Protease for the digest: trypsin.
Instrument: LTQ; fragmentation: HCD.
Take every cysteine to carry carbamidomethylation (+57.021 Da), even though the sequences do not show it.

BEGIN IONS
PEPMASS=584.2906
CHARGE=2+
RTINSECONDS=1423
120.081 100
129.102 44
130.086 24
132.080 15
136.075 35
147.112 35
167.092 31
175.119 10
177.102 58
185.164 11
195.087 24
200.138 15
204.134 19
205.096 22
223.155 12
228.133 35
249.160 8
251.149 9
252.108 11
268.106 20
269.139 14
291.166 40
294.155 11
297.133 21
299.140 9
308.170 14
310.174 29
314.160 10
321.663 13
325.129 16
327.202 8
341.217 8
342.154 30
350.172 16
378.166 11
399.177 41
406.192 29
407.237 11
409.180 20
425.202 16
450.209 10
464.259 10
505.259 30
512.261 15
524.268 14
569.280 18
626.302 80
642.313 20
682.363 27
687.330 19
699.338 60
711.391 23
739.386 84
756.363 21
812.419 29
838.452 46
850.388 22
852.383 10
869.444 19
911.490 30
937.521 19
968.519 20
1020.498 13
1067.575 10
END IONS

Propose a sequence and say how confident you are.
1) FGLYYVDYK 0.98

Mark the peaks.
120.08	imm(F)
177.10	a2
129.10	y1-H2O
147.11	y1
136.08	imm(Y)
310.17	y2
130.09	y1-NH3
850.39	y6
205.10	b2
687.33	y5
425.20	y3
524.27	y4
1020.50	y8
378.17	YVD internal

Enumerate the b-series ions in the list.
b2.